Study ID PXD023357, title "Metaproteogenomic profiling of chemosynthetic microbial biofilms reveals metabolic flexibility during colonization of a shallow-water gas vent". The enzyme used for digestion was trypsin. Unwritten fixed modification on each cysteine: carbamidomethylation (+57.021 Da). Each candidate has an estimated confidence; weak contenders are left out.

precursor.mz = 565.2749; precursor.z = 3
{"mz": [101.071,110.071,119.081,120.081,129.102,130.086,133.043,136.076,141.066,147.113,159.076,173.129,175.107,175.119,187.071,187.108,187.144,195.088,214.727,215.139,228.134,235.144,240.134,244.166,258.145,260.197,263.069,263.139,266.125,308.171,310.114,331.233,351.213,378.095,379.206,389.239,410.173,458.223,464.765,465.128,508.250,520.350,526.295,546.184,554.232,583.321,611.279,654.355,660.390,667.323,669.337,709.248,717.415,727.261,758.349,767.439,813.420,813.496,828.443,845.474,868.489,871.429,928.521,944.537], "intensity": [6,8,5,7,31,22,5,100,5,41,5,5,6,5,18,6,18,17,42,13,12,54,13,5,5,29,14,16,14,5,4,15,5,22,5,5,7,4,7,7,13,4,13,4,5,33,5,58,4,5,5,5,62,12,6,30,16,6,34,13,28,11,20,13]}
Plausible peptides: {"YVM[Oxidation]DDSVTVAEHIAK": "very strong"}
Modified residues: oxidation on M3
Monoisotopic mass: 1692.8029 Da
Error: -0.0 ppm
Bonds covered: 7 of 14
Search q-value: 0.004
Precursor neutral mass: 1692.803 Da
Order taken from the database: Y1-V2, D4-S6, V9-H12, I13-A14
Fragment annotation: 110.071 imm H, 129.102 y1-18, 130.086 y1-17, 136.076 imm Y, 147.113 y1, 235.144 a2, 263.139 b2, 331.233 y3, 378.095 internal-M[Oxidation]DD, 410.173 b3, 465.128 internal-M[Oxidation]DDS, 709.248 b6-18, 727.261 b6, 767.439 y7, 868.489 y8